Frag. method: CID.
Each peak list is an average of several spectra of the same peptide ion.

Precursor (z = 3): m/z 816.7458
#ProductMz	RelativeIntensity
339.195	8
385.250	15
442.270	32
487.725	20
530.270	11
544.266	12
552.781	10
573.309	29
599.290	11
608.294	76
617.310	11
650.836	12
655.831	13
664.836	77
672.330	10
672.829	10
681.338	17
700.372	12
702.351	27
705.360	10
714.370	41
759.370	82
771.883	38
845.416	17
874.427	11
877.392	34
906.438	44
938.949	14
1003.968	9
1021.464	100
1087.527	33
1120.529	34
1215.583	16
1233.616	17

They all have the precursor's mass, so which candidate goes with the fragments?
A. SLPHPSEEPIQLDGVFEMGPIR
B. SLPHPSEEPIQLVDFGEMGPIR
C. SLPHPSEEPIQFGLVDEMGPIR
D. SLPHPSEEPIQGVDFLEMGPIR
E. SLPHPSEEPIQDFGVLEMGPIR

(B)
Matched fragment ions of the b and y series: 16 for A, 22 for B, 14 for C, 14 for D and 14 for E.

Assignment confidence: confident, 99%
Interpreted peaks:
mz,ion
385.250,y3 +PIR
442.270,y4 +G
573.309,y5 +M
702.351,y6 +E
759.370,y7 +G
906.438,y8 +F
1021.464,y9 +D
1120.529,y10 +V
1233.616,y11 +L
617.310,y11^2+
681.338,y12^2+ +Q
877.392,b8
487.725,b9^2+ +P
1087.527,b10 +I
544.266,b10^2+
1215.583,b11 +Q
608.294,b11^2+
664.836,b12^2+ +L
714.370,b13^2+ +V
771.883,b14^2+ +D
845.416,b15^2+ +F
1003.968,b18^2+ +GEM
672.330,y12-18^2+
672.829,y12-17^2+
599.290,b11-18^2+
655.831,b12-18^2+
705.360,b13-18^2+
339.195,int PIQ